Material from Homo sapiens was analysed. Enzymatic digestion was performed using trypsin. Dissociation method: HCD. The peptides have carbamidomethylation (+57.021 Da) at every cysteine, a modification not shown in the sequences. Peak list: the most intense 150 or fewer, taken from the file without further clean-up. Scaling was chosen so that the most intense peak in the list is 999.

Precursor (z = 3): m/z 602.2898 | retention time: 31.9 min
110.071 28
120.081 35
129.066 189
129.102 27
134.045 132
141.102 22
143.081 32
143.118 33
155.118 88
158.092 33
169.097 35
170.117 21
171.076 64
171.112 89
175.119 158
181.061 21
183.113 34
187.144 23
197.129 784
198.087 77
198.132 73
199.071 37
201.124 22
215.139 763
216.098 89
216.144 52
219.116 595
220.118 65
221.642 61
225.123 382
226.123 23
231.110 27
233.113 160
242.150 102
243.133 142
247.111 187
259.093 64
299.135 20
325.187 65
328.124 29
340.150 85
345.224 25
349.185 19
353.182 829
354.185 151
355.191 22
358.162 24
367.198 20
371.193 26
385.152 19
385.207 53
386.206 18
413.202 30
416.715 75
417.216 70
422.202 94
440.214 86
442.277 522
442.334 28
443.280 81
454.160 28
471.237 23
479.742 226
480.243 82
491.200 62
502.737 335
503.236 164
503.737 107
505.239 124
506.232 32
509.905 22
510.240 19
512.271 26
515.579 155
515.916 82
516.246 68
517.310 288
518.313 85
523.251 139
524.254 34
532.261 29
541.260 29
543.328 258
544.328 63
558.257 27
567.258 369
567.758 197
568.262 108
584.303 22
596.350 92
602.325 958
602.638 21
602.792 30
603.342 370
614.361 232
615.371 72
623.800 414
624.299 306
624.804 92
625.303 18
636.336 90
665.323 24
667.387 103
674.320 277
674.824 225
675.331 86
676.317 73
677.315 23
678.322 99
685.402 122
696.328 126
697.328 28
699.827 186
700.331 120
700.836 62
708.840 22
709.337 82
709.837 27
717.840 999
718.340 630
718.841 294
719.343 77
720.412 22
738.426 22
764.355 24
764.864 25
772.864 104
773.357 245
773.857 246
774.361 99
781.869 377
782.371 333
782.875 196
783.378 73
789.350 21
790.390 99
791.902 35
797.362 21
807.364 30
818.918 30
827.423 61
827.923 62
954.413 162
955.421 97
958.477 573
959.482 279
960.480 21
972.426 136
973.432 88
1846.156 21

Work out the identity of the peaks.
  717.840 y13^2
  353.182 b3-18
  215.139 a2
  718.340 y13^2 13C
  623.800 y11^2
  225.123 b2-18
  781.869 y14^2
  567.258 y10^2
  502.737 y9^2
  782.371 y14^2 13C
  624.299 y11^2 13C
  718.841 y13^2 13C2
  674.320 y12^2
  773.857 y14-17^2 13C
  773.357 y14-17^2
  674.824 y12^2 13C
  567.758 y10^2 13C
  782.875 y14^2 13C2
  503.236 y9^2 13C
  175.119 y1
  354.185 b3-18 13C
  243.133 b2
  568.262 y10^2 13C2
  503.737 y9^2 13C2
  772.864 y14-18^2
  242.150 IQ internal
  774.361 y14-17^2 13C2
  624.804 y11^2 13C2
  216.098 QS internal
  675.331 y12^2 13C2
  440.214 b4-18
  198.087 QS-18 internal
  719.343 y13^2 13C3
  416.715 y7^2
  676.317 y6
  783.378 y14^2 13C3
  417.216 y7^2 13C
  216.144 a2 13C
  158.092 y1-17
  807.364 b15-17^2
  541.260 b5-18
  532.261 y4
  558.257 y10-18^2
  371.193 b3
  665.323 y12-18^2
  677.315 y6 13C
  355.191 b3-18 13C2
  708.840 y13-18^2
  625.303 y11^2 13C3

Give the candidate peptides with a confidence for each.
#1 EIQSTLEGDRGSGNWR | 0.99

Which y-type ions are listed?
y1, y4, y6, y7, y9, y10, y11, y12, y13 and y14.

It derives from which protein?
LLGL scribble cell polarity complex component 2 (LLGL2, Q6P1M3), residues 989 to 1004.

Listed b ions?
b2 and b3.